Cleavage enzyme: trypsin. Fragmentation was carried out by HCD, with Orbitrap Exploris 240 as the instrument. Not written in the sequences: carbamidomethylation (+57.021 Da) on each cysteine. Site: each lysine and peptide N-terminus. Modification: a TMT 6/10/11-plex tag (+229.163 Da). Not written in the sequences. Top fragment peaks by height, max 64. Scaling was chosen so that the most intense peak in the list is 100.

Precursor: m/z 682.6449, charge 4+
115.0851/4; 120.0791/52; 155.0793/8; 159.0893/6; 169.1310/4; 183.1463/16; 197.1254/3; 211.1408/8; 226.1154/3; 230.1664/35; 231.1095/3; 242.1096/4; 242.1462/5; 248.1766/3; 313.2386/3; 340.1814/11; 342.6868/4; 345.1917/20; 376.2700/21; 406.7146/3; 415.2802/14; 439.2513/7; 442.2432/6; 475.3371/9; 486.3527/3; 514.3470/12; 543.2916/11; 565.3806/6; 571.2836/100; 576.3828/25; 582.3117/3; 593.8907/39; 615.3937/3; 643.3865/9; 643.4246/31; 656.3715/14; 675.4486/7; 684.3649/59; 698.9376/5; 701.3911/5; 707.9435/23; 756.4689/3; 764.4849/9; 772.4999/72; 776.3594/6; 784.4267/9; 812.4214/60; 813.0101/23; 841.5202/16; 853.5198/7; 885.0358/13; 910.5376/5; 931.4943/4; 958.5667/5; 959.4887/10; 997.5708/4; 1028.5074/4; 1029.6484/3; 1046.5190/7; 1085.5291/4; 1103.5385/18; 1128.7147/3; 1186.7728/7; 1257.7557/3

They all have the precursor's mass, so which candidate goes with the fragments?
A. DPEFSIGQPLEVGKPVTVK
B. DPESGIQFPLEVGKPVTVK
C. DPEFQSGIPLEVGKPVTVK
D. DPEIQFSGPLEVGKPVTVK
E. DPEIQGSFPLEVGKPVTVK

DPEIQFSGPLEVGKPVTVK, listed as D.

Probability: 99%
Assigned peaks: 120.0791: imm F | 155.0793: internal-GP | 169.1310: internal-PV-28 | 183.1463: internal-PL-28 | 197.1254: internal-PV | 211.1408: internal-PL | 230.1664: cleaved tag | 242.1096: internal-SGP | 242.1462: internal-IQ | 340.1814: internal-PEI | 345.1917: b1 | 376.2700: y1 | 415.2802: internal-GK | 439.2513: internal-PLEV | 442.2432: b2 | 475.3371: y2 | 514.3470: internal-VGK | 543.2916: a3 | 565.3806: y6^2 | 571.2836: b3 | 576.3828: y3 | 593.8907: y7^2 | 643.3865: internal-EVGK | 643.4246: y8^2 | 656.3715: a4 | 675.4486: y4 | 684.3649: b4 | 698.9376: y9-18^2 | 707.9435: y9^2 | 764.4849: y10^2 | 772.4999: y5 | 784.4267: a5 | 812.4214: b5 | 813.0101: y11^2 | 841.5202: y12^2 | 853.5198: internal-PLEVGK | 885.0358: y13^2 | 931.4943: a6 | 958.5667: y14^2 | 959.4887: b6 | 1028.5074: b7-18 | 1046.5190: b7 | 1085.5291: b8-18 | 1103.5385: b8 | 1186.7728: y7